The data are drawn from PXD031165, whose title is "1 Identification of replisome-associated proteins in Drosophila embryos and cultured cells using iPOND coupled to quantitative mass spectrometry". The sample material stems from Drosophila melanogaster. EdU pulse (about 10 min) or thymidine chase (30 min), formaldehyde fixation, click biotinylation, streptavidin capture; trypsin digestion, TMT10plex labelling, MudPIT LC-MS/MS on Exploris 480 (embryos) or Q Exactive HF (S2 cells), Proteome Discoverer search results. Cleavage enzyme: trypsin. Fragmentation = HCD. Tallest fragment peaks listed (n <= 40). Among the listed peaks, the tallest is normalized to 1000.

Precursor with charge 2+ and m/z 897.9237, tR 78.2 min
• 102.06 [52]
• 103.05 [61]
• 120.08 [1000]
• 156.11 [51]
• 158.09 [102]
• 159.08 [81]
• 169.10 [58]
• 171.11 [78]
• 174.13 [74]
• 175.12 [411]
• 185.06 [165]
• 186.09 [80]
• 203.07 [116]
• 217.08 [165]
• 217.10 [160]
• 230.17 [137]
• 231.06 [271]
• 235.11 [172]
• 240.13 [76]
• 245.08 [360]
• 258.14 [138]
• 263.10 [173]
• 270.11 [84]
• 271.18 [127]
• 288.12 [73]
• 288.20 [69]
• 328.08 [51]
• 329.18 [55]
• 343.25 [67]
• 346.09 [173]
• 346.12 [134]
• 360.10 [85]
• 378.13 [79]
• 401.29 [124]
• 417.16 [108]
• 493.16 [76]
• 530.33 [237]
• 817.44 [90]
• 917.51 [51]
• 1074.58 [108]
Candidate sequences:
#1 FDDDEVSAVATDEILR (99%)
Mods: none | Molecular formula: C76H119N19O31 | Calculated mass: 1793.8319 Da | Cleavages seen: 9 of 15 | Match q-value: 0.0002 | Protein match: Ubiquitin carboxyl-terminal hydrolase (Usp14, Q9VKZ8) | Taxon: Drosophila melanogaster | Neutral mass: 1793.833 Da
Matched peaks: Imm-F = 120.08, y(1) = 175.12, internal DE = 245.08, internal DD = 231.06, y(4) = 530.33, internal DDD = 346.09, b(2) = 263.10, a(2) = 235.11, internal TD = 217.08, internal VSA = 258.14, internal TDE = 346.12, y(2)-NH3 = 271.18, y(3) = 401.29, internal DD-CO = 203.07, internal ATDE = 417.16, y(10) = 1074.58, y(1)-NH3 = 158.09, y(7) = 817.44, internal DDE = 360.10, internal ATD-H2O = 270.11, internal SA = 159.08, b(3) = 378.13, internal AV = 171.11, internal VSA-H2O = 240.13, b(4) = 493.16, internal ATD = 288.12, y(2) = 288.20, internal SAVA = 329.18, Imm-E = 102.06